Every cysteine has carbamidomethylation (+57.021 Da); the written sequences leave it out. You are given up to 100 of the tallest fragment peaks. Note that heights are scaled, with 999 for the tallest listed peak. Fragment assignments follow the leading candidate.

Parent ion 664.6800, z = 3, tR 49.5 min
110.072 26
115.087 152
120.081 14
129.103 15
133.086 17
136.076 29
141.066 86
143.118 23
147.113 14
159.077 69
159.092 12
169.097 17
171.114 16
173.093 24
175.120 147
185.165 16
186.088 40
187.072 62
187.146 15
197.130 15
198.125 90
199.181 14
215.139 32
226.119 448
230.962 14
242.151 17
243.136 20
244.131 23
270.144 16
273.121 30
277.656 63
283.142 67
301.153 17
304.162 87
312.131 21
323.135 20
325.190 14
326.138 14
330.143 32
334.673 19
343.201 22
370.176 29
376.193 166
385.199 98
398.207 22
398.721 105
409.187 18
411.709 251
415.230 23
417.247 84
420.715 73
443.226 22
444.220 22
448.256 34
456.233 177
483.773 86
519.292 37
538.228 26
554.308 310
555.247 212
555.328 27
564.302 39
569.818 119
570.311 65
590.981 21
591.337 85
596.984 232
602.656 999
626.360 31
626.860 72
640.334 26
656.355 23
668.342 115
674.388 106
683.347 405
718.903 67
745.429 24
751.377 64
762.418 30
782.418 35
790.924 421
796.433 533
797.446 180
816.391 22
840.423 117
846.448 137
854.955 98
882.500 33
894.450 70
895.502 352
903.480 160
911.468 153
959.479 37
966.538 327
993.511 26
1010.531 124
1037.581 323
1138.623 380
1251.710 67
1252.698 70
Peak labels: 110.07 -> immonium H, 175.12 -> y1, 226.12 -> internal-TAA-H2O, 242.15 -> internal-AAV, 244.13 -> internal-TAA, 273.12 -> internal-QGS, 277.66 -> y4++, 283.14 -> internal-PQG, 304.16 -> y2, 330.14 -> internal-QGSG, 343.20 -> internal-TAAV, 370.18 -> internal-PQGS, 398.72 -> y6++, 417.25 -> y3, 448.26 -> y7++, 483.77 -> y8++, 519.29 -> y9++, 554.31 -> y4, 569.82 -> y10++, 626.36 -> y11++, 683.35 -> y5, 796.43 -> y6, 895.50 -> y7, 966.54 -> y8, 1037.58 -> y9, 1138.62 -> y10, 1251.71 -> y11
Peptide: (carb)-DPQGSGRITAAVIEHLER [confident, 99%]
Mods: carbamylation on the N-terminus; Elemental formula: C83H138N28O29; Share of listed intensity explained: 42%; Bonds covered: 11 of 17; Protein match: Glutamyl-tRNA(Gln) amidotransferase subunit C, mitochondrial (GATC, O43716); Residues: 25-42; Taxon: Homo sapiens; Measured neutral mass: 1991.018 Da

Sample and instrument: Origin (species): Homo sapiens. Fragmented by HCD.